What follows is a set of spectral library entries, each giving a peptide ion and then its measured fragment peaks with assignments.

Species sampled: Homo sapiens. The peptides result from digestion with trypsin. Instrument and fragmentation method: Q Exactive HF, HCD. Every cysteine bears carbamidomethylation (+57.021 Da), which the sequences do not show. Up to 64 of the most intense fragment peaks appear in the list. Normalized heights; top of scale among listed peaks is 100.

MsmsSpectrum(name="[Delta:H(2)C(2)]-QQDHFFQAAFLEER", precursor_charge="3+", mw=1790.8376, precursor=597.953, ms2=[
    (120.08, 100, "immonium F"),
    (127.09, 3, "a1"),
    (129.07, 3),
    (129.10, 6),
    (136.08, 3),
    (155.08, 3, "b1"),
    (157.13, 3),
    (158.09, 5, "y1-NH3"),
    (169.13, 5),
    (172.11, 5),
    (175.12, 20, "y1"),
    (177.10, 4),
    (191.12, 5, "int. AF-CO"),
    (219.11, 4, "int. AF"),
    (233.16, 6, "int. FL-CO"),
    (243.13, 3, "int. LE"),
    (253.09, 4, "int. DH"),
    (261.16, 3, "int. FL"),
    (262.14, 2),
    (268.12, 4, "b4++"),
    (269.12, 3),
    (283.14, 3, "b2"),
    (287.14, 3, "y2-NH3"),
    (290.15, 3, "int. AAF"),
    (304.16, 21, "y2"),
    (328.65, 2),
    (329.15, 2),
    (341.65, 3, "b5++"),
    (398.17, 9, "b3"),
    (401.19, 3),
    (415.19, 4, "y3-H2O"),
    (415.69, 3),
    (416.18, 3, "y3-NH3"),
    (423.70, 4),
    (433.20, 11, "y3"),
    (464.19, 2),
    (479.21, 4, "b7++"),
    (490.20, 8),
    (492.18, 2),
    (501.17, 2),
    (507.23, 5, "a4"),
    (518.20, 11, "b4-NH3"),
    (535.22, 18, "b4"),
    (546.29, 20, "y4"),
    (637.27, 4),
    (639.25, 2),
    (654.30, 3, "a5"),
    (665.26, 8, "b5-NH3"),
    (682.29, 10, "b5"),
    (693.35, 22, "y5"),
    (740.32, 6),
    (752.37, 3),
    (764.39, 13, "y6"),
    (812.33, 10, "b6-NH3"),
    (821.38, 3),
    (829.36, 11, "b6"),
    (835.43, 14, "y7"),
    (839.39, 5),
    (912.47, 3),
    (936.44, 5),
    (940.39, 3, "b7-NH3"),
    (946.46, 2, "y8-NH3"),
    (963.49, 4, "y8"),
    (1179.79, 4)
])
Reliability: 90%